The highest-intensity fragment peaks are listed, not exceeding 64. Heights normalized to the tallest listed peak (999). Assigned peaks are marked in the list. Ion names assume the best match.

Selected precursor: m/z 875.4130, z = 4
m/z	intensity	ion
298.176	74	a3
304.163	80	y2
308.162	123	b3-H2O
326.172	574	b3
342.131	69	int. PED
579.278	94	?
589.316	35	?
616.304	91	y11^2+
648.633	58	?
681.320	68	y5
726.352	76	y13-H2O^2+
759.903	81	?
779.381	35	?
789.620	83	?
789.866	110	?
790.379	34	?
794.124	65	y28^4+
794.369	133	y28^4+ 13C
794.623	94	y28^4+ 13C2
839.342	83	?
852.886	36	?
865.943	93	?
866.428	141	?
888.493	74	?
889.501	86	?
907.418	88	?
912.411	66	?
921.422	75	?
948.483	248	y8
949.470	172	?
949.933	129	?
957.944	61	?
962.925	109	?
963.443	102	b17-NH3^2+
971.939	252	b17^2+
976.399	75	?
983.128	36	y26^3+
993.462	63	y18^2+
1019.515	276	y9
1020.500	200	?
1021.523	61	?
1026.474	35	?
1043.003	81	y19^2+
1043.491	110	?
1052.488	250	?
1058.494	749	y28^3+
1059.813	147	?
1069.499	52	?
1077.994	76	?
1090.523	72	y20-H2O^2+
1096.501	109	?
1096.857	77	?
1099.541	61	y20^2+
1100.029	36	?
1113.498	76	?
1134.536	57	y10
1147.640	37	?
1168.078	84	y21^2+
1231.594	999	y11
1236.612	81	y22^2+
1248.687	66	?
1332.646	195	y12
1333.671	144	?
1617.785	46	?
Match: DPLPEDTC[Carbamidomethyl]VHHLVETQASHTPDAPAVTFEER
Certainty: 99%
Modifications: carbamidomethylation on C8
Precursor mass error: +2.0 ppm
Bonds covered: 15 of 30
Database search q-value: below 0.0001
Protein: Non-ribosomal peptide synthase (MXAN_4414, Q1D438)
Measured neutral mass: 3497.623 Da

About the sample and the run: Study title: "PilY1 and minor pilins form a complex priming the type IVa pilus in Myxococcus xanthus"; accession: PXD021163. Species of origin: Myxococcus xanthus DK 1622. Experimental condition: strain: DK1622 derivative. The peptides result from digestion with trypsin. Instrument | Q Exactive.